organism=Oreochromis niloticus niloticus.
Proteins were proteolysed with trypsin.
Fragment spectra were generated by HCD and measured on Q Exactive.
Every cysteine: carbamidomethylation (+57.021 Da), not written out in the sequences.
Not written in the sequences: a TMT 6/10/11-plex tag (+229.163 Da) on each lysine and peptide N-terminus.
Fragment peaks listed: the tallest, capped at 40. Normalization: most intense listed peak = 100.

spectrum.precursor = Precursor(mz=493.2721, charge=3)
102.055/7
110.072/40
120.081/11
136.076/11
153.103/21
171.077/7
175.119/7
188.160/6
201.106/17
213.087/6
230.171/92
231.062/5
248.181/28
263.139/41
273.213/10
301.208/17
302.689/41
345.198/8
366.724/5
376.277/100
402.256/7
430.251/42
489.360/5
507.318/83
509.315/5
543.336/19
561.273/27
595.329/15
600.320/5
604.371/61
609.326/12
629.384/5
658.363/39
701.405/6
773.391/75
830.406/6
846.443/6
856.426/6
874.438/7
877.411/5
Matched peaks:
376.277: y1+
507.318: y2+
604.371: y3+
302.689: y3++
301.208: b1+
430.251: b2+
543.336: b3+
658.363: b4+
773.391: b5+
874.438: b6+
856.426: b6-H2O+
273.213: a1+
402.256: a2+
846.443: a6+
231.062: internal DD
102.055: Imm-E
230.171: whole tag
Best candidate: AELDDTPMK
Confidence: 0.99
Formula: C58[13C]8H110N12[15N]2O21S | Precursor mass error: +3.0 ppm | Intensity explained: 67% | Bond coverage: 8 of 8 | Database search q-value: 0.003 | Source protein: Splicing factor proline/glutamine-rich (SFPQ, A0A669EHE7) | Order not shown by the fragments: none